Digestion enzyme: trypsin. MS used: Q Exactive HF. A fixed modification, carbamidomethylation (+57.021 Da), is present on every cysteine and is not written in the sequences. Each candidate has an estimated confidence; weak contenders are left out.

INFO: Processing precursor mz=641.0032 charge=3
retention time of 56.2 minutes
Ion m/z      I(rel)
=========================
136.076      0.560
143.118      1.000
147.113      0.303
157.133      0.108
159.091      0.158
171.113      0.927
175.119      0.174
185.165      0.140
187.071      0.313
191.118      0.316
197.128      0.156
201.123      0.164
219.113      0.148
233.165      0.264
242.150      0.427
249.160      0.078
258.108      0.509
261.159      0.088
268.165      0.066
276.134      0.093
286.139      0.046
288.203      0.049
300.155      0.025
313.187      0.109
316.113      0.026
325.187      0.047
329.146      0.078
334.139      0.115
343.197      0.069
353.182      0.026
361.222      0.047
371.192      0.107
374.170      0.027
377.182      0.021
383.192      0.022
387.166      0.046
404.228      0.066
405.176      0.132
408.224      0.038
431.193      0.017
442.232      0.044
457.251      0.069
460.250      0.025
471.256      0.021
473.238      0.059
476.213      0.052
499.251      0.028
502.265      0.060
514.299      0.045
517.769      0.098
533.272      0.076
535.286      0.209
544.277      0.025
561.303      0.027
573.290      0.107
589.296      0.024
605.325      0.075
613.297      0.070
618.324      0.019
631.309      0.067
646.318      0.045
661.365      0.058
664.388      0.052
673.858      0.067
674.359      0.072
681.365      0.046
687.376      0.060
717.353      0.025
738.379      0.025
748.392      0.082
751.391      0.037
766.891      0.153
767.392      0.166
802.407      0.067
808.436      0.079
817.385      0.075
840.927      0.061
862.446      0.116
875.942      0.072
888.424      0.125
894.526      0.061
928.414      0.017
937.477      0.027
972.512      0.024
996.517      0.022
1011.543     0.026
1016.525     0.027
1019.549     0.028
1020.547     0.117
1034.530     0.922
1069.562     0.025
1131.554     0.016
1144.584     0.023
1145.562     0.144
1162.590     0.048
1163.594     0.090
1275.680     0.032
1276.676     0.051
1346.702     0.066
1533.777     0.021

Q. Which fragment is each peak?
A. 143.118 a2; 147.113 y1; 159.091 immonium W; 171.113 b2; 187.071 internal GE; 191.118 internal AF-CO; 201.123 y2-NH3; 219.113 internal AF; 242.150 b3; 258.108 internal GEA; 276.134 internal AFG; 313.187 internal ALQ; 334.139 internal FGE; 371.192 internal GEAL; 374.170 internal PEF; 387.166 internal EWA; 404.228 y3; 405.176 internal AFGE; 442.232 internal EALQ; 502.265 internal PEFK; 517.769 y8²⁺; 533.272 y4; 573.290 y9-NH3²⁺; 618.324 a7; 631.309 internal PEFKE; 646.318 b7; 661.365 y5; 673.858 y11²⁺; 674.359 y11²⁺ iso1; 738.379 y12²⁺; 766.891 y13²⁺; 767.392 y13²⁺ iso1; 808.436 y6; 817.385 internal PEFKEW; 875.942 y15²⁺; 937.477 y7; 1016.525 y8-H2O; 1034.530 y8; 1144.584 y9-H2O; 1145.562 y9-NH3; 1162.590 y9; 1275.680 y10; 1346.702 y11

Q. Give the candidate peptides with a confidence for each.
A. AVAFGEALQPEFKEWAK
Match probability: 99%
Runners-up: none close

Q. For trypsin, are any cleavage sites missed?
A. Yes, 1: after K13.

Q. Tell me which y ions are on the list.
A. y1, y3, y4, y5, y6, y7, y8, y9, y10, y11, y12, y13 and y15.

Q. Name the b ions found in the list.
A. b2, b3 and b7.

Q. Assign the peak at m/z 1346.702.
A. m/z 1346.702 = y11; the last 11 residues (ALQPEFKEWAK), charge 1+.